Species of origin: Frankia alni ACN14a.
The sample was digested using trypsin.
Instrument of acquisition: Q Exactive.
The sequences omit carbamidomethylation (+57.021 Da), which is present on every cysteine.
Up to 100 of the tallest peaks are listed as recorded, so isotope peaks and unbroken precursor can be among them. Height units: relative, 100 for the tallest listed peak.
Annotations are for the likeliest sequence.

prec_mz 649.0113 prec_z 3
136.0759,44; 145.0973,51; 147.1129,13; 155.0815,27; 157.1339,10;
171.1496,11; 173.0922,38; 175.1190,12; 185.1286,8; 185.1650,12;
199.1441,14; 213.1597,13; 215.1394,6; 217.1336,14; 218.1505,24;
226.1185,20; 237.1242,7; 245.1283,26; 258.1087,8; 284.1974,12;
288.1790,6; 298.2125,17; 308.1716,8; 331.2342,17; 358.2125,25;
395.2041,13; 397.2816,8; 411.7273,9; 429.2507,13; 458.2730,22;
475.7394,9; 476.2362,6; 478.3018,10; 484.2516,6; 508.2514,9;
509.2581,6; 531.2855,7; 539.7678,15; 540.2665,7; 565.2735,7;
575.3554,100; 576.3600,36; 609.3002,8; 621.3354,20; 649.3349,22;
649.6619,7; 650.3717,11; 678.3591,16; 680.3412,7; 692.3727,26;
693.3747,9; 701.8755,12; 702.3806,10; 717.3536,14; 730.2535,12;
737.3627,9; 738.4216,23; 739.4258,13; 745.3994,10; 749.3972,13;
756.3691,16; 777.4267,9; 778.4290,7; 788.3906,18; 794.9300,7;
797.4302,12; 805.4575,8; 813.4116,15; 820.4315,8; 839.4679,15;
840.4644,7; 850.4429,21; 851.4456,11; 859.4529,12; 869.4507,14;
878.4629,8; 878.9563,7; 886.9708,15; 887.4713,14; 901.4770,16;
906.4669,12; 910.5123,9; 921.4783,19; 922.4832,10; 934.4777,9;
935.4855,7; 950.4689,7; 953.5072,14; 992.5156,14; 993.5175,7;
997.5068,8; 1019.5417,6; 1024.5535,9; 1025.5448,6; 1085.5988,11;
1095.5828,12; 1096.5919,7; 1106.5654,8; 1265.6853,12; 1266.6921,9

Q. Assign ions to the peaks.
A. 147.11 is y1; 218.15 is y2; 331.23 is y3; 478.30 is y4; 575.36 is y5; 288.18 is y5++; 738.42 is y6; 839.47 is y7; 953.51 is y8; 1024.55 is y9; 1095.58 is y10; 1265.69 is y12; 701.88 is y13++; 886.97 is y17++; 173.09 is b2; 680.34 is b7; 737.36 is b8; 850.44 is b9; 921.48 is b10; 992.52 is b11; 1106.57 is b12; 411.73 is y7-NH3++; 878.46 is y17-NH3++; 155.08 is b2-H2O; 226.12 is b3-H2O; 145.10 is a2; 157.13 is internal LA-CO; 185.13 is internal LA; 217.13 is internal PF-CO; 245.13 is internal PF; 258.11 is internal AEG; 308.17 is internal GLH; 358.21 is internal PFL; 429.25 is internal PFLA; 136.08 is immonium Y; 576.36 is y5 isotope; 702.38 is y13++ isotope; 739.43 is y6 isotope; 840.46 is y7 isotope; 851.45 is b9 isotope; 887.47 is y17++ isotope; 922.48 is b10 isotope; 993.52 is b11 isotope; 1096.59 is y10 isotope; 1266.69 is y12 isotope

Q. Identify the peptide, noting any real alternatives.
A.
  ATAEGLHGLAANTYPFLAK, 0.99

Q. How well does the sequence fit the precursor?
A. Referenced to the computed m/z of 649.0108, the error is +0.8 ppm.